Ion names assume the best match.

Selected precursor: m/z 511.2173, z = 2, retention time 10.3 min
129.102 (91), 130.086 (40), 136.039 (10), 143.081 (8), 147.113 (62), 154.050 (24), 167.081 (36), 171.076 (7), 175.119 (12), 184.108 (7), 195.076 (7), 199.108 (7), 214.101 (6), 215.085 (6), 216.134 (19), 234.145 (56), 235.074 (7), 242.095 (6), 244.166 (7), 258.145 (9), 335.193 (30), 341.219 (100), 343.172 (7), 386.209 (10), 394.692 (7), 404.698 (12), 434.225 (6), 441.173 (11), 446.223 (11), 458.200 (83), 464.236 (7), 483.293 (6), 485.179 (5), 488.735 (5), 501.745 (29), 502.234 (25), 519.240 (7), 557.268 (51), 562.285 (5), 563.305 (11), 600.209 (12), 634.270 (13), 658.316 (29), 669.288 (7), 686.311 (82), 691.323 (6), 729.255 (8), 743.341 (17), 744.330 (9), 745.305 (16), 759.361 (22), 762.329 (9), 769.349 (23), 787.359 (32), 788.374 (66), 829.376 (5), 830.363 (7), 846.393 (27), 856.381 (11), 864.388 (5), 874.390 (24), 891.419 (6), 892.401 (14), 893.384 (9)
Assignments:
147.113	y1
519.240	y4
634.270	y5
762.329	y6
893.384	y7
129.102	y1-H2O
130.086	y1-NH3
258.145	y2-NH3
386.209	y3-H2O
744.330	y6-H2O
745.305	y6-NH3
242.095	b2-H2O
485.179	b4-H2O
600.209	b5-H2O
729.255	b6-H2O
Peptide matches: {"QMQDDEQK": "99%"}
Molecular formula: C39H64N12O18S | Theoretical neutral mass: 1020.4182 Da | Matched intensity: 23% | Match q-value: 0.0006 | From protein: Paralemmin-1 (PALM, O75781) | Residues: 73-80 | Organism: Homo sapiens | Precursor neutral mass: 1020.420 Da
Looks chimeric with: RGEDVETSK (2+), giving y2 234.145, y3 335.193, b3 343.172, b4 458.200, y4 464.236, b5 557.268, y5 563.305, b6 686.311, b7 787.359, b8 874.390

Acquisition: Organism of origin: Homo sapiens. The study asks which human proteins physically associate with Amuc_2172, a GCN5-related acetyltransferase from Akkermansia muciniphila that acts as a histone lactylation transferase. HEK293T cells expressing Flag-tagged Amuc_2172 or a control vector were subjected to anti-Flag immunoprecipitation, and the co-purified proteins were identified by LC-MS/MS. Digestion: trypsin. Tandem mass spectra were obtained on Orbitrap Fusion Lumos by means of HCD fragmentation.